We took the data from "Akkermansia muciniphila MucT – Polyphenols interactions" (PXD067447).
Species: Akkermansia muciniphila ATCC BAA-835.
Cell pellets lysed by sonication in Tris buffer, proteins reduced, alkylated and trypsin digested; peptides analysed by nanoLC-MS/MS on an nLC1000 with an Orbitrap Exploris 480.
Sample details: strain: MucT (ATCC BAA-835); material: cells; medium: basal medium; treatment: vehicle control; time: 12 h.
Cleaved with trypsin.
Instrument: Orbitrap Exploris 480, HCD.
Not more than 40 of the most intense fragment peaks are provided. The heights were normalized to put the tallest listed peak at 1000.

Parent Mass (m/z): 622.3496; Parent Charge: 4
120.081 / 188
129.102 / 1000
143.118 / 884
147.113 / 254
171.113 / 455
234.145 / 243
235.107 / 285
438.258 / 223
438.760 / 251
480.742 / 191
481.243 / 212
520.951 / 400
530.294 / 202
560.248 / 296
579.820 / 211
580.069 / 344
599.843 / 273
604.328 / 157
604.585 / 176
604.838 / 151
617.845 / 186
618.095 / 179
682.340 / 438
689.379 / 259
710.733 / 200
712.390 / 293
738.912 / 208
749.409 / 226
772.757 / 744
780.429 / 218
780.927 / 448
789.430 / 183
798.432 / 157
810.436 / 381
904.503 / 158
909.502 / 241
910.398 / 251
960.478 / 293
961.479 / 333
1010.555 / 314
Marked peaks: 129.102 = y1-18 | 143.118 = a2 | 772.757 = y22^3 | 171.113 = b2 | 780.927 = y15^2 | 682.340 = y6 | 520.951 = y15^3 | 810.436 = y7 | 580.069 = y22^4+i | 1010.555 = y9 | 712.390 = y14^2 | 235.107 = FS internal | 689.379 = b14^2 | 147.113 = y1 | 234.145 = y2 | 909.502 = y8 | 780.429 = b8-18 | 579.820 = y22^4 | 738.912 = b15^2 | 710.733 = y20^3 | 120.081 = imm F | 617.845 = prec-18^4 | 789.430 = b16^2 | 618.095 = prec-17^4 | 604.585 = y23^4 | 798.432 = b8 | 604.838 = y23^4+i
Likeliest peptide: AVADKLAEKHGGSIVTVKDSVFSK
Confidence in the match: secure
Runners-up: none close
Modified residues: none
Molecular formula: C110H184N30O35
Precursor mass error: +6.1 ppm
Matched intensity: 75%
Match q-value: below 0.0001
Taxon: Akkermansia muciniphila
Residues the ladder does not order: A3-D4, K5-E8, G11-I14, D19-F22